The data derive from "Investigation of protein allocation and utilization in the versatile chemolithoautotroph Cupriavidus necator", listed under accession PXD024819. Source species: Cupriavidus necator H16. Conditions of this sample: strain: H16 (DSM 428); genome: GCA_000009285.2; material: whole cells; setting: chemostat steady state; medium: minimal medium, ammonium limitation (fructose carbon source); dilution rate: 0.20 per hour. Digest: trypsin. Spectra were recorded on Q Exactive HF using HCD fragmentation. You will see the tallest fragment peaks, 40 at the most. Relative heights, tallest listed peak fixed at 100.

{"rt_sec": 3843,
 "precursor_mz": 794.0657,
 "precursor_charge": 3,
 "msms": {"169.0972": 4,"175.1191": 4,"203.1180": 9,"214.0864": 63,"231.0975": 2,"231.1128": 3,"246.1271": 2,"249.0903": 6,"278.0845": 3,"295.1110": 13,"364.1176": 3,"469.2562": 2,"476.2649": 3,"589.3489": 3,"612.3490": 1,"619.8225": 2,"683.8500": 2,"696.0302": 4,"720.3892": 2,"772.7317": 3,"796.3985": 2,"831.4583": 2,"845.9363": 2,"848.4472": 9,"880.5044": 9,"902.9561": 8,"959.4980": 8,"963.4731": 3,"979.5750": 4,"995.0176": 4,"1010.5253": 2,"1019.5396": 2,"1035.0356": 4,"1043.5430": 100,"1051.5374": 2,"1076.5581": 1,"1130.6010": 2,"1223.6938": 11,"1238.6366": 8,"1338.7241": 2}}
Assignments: 169.0972 int. PA | 175.1191 y1 | 231.1128 b2-CH4SO | 295.1110 b2 | 476.2649 y4 | 589.3489 y5 | 696.0302 y18 3+ | 720.3892 y6 | 772.7317 parent-CH4SO 3+ | 796.3985 y13 2+ | 845.9363 y14 2+ | 848.4472 y7 | 902.9561 y15 2+ | 959.4980 y16 2+ | 963.4731 y8 | 995.0176 y17 2+ | 1035.0356 y18-NH3 2+ | 1043.5430 y18 2+ | 1076.5581 y9
Candidate peptides:
* FM[Oxidation]PALNVTREEIDQMIGMLR, 0.99
Modified residues: oxidation on M2; Molecular formula: C102H170N28O31S3; Calculated mass: 2379.1749 Da; Intensity explained: 57%; Cleavages seen: 13 of 19; Organism: Cupriavidus necator; Stretches of unproven order: F1-M2, T8-E11, G17-L19